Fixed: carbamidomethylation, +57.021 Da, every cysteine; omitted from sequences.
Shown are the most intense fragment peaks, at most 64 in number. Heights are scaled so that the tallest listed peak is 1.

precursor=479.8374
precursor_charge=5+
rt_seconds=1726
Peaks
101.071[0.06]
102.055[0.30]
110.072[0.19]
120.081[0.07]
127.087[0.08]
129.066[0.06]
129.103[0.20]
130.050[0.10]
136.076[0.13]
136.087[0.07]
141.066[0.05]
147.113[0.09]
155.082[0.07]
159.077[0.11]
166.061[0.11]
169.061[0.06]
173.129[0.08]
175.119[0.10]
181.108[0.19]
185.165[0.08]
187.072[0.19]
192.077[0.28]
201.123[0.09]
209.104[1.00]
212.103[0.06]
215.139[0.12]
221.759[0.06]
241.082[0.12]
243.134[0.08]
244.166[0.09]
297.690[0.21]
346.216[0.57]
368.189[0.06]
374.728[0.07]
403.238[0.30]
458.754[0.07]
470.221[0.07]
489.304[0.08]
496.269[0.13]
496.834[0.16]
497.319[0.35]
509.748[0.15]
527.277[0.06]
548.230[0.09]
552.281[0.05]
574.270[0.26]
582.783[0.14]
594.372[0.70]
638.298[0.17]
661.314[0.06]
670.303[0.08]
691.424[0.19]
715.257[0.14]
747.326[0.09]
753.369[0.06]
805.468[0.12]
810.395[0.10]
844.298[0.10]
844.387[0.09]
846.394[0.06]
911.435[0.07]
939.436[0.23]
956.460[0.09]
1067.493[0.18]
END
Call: AHPCLRPEGEQEGEGGPPPRPK
Confidence: very high
Chemical formula: C101H159N33O33S; Explained intensity: 66%; Protein: Zinc finger protein 579 (ZNF579, Q8NAF0); Residues: 247-268; Precursor neutral mass: 2394.151 Da; Residues whose order the peaks leave open: A1-H2, P3-R6, P7-G9, G13-E14, P19-R20
Assigned peaks:
y1	147.113
y2	244.166
y4	497.319
y5	594.372
y5(2+)	297.690
y6	691.424
y6(2+)	346.216
y7(2+)	374.728
y8	805.468
y8(2+)	403.238
y10(2+)	496.269
b2	209.104
b6(2+)	368.189
b9(2+)	509.748
b10(2+)	574.270
b11(2+)	638.298
y1-H2O	129.103
y9-H2O(2+)	458.754
y11-NH3(2+)	552.281
b20-H2O(2+)	1067.493
a2	181.108
int(GP-CO)	127.087
int(GP)	155.082
int(EG-CO)	159.077
int(EG-H2O)	169.061
int(EG)	187.072
int(GGP)	212.103
int(PCLR)	527.277
int(PCLRPE)	753.369
imm(Q)	101.071
imm(E)	102.055
imm(H)	110.072

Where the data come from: This sample is of Homo sapiens origin. The sample: material: bladder tissue; method: LC-MS/MS, Q Exactive HF. The enzyme used for digestion was trypsin. Peptide fragmentation: HCD.